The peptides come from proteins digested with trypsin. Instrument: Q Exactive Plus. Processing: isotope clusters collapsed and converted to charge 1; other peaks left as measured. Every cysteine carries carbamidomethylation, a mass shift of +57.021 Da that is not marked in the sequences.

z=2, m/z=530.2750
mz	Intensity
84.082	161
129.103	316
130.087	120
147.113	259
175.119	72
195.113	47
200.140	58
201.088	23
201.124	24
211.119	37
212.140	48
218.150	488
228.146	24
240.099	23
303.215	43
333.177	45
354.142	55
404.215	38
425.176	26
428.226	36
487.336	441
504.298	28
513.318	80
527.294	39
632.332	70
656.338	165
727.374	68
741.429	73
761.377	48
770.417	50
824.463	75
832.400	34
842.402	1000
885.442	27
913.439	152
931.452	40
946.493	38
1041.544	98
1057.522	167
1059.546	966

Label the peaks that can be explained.
147.113 [y1] | 218.150 [y2] | 333.177 [y3] | 404.215 [y4] | 632.332 [y6] | 832.400 [y8] | 228.146 [b2] | 428.226 [b4] | 527.294 [b5] | 656.338 [b6] | 727.374 [b7] | 842.402 [b8] | 913.439 [b9] | 129.103 [y1-H2O] | 130.087 [y1-NH3] | 200.140 [y2-H2O] | 201.124 [y2-NH3] | 211.119 [b2-NH3] | 885.442 [a9] | 1059.546 [prec] | 201.088 [internal AE] | 84.082 [imm. K-NH3]

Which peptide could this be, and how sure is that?
ARAEVEADAK - 99%

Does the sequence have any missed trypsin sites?
Missed after R2; count 1.

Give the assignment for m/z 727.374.
The signal at m/z 727.374 corresponds to b7, namely the first 7 residues (ARAEVEA), charge 1+.

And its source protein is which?
DNA gyrase subunit A (gyrA, A0A7H8UF28), residues 244 to 253 (other genes whose proteins hold it: 1).

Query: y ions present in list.
y1, y2, y3, y4, y6 and y8.